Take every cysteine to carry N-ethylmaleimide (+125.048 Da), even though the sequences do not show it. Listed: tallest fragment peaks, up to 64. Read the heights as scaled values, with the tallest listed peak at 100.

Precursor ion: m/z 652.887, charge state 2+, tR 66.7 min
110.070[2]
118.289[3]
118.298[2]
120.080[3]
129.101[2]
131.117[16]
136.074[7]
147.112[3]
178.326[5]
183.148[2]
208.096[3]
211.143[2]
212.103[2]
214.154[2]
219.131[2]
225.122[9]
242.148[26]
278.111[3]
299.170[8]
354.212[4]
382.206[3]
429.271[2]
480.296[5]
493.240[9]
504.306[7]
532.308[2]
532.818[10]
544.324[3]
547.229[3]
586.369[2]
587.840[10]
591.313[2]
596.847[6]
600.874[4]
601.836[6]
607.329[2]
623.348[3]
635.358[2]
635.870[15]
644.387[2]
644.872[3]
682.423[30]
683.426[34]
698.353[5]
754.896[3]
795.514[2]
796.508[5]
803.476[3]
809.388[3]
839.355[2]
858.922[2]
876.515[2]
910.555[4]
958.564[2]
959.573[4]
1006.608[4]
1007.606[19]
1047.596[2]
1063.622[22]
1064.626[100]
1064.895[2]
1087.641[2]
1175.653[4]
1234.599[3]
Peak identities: 214.154 -> a2, 219.131 -> y2, 225.122 -> b2-NH3, 242.148 -> b2, 299.170 -> b3, 382.206 -> internal GPNL, 429.271 -> y4, 493.240 -> b5-NH3, 532.308 -> y10^2, 587.840 -> y11-NH3^2, 623.348 -> b6, 644.387 -> parent-NH3^2, 682.423 -> y6, 795.514 -> y7, 876.515 -> b8, 1006.608 -> y9, 1063.622 -> y10
Sequence: LQGPNLPRPLLS
Estimated confidence: almost certain
Mods: none
Calculated monoisotopic mass: 1303.7612 Da
Intensity explained: 30%
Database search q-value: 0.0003
Source protein: RHTO0S07e03070g1_1 (FGENESH: predicted gene_7.72, A0A061B724)
Residues: 285-296
Precursor neutral mass: 1303.759 Da
Order not shown by the fragments: L1-Q2, P4-N5, P7-R8, P9-L10, L11-S12

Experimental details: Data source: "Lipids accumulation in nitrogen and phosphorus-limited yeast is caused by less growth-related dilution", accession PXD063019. The study's record names Yarrowia lipolytica and Rhodotorula toruloides. Sample details: strain: IFO0880; material: cells; method: label-free data-dependent acquisition, Orbitrap Fusion Lumos. The proteins had been digested by trypsin. Ion dissociation was performed by HCD.